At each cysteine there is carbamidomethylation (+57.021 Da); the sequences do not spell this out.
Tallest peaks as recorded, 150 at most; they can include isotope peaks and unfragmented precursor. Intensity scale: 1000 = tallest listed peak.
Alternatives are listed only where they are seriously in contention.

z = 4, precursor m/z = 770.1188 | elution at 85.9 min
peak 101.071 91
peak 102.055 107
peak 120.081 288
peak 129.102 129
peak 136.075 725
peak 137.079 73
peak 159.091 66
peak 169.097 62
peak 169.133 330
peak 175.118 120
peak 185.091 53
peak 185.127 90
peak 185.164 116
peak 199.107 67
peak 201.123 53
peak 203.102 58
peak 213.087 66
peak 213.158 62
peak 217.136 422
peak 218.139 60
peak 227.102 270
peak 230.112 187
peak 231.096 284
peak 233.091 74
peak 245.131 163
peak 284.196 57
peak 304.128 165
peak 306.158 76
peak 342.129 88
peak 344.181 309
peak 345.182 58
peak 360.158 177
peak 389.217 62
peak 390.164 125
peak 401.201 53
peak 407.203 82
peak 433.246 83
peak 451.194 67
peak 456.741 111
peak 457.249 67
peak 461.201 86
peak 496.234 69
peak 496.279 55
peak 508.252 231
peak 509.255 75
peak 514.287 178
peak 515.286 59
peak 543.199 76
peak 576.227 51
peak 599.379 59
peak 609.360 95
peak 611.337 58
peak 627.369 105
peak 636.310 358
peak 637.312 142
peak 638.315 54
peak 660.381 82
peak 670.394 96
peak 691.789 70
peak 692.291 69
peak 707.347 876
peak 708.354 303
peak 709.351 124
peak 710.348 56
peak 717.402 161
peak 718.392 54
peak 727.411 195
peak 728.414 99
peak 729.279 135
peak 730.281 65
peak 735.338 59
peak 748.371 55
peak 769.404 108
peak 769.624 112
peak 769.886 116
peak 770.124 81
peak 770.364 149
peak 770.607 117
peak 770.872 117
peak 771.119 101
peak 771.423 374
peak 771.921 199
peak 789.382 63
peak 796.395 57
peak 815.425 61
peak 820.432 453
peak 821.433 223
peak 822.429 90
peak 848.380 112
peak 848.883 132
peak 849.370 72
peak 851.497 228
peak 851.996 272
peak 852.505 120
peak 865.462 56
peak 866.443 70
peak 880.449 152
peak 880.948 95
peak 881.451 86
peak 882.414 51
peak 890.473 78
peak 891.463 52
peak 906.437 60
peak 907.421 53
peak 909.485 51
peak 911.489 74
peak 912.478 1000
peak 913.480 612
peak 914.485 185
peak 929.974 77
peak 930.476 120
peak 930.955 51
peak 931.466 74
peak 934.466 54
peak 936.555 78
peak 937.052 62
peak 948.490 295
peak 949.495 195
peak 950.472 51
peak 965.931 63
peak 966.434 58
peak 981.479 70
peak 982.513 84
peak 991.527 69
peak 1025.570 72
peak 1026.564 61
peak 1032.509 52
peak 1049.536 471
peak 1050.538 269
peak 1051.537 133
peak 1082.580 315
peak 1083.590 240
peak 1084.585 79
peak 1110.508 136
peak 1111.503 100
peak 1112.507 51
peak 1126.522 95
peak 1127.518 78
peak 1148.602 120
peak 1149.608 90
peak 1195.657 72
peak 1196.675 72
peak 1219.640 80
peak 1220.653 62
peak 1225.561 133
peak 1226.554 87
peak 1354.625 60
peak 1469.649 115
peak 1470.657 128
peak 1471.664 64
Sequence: IMDPYKASYGVEDPEYAVTQLAQTTMR (prob. 99%)
Modified residues: none
Calculated monoisotopic mass: 3076.4522 Da
Error: -2.0 ppm
From protein: Stomatin-like protein 2, mitochondrial (STOML2, Q9UJZ1)
Protein positions: 109-135
Organism: Homo sapiens
Interpreted peaks:
mz,ion
175.12,y1
306.16,y2
407.20,y3
508.25,y4
636.31,y5
707.35,y6
820.43,y7
948.49,y8
1049.54,y9
1148.60,y10
1219.64,y11
245.13,b2
360.16,b3
748.37,b6
906.44,b8
1126.52,b10
1354.63,b12
1469.65,b13
735.34,b13^2
848.38,b15^2
930.48,y8-H2O
931.47,y8-NH3
1032.51,y9-NH3
796.40,y14-NH3^2
401.20,b7-H2O^2
217.14,a2
342.13,internal EDP
389.22,internal PYK
390.16,internal PEY
461.20,internal PEYA
710.35,internal PYKASY
101.07,Imm-Q
102.06,Imm-E
136.08,Imm-Y
137.08,Imm-Y M+1
218.14,a2 M+1
509.26,y4 M+1
637.31,y5 M+1
638.32,y5 M+2
708.35,y6 M+1
821.43,y7 M+1
848.88,b15^2 M+1
949.50,y8 M+1
1050.54,y9 M+1
1051.54,y9 M+2
1127.52,b10 M+1
1149.61,y10 M+1
1220.65,y11 M+1
1470.66,b13 M+1
1471.66,b13 M+2

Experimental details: Organism of origin: Homo sapiens. The sample: extract: whole proteome; method: triplex SILAC (light/medium/heavy), basic reversed-phase fractionation, Q Exactive; silac mix: light lenalidomide 1 uM, medium lenalidomide 10 uM, heavy DMSO; fraction: 14. Protease used: trypsin. The spectra were recorded with HCD fragmentation.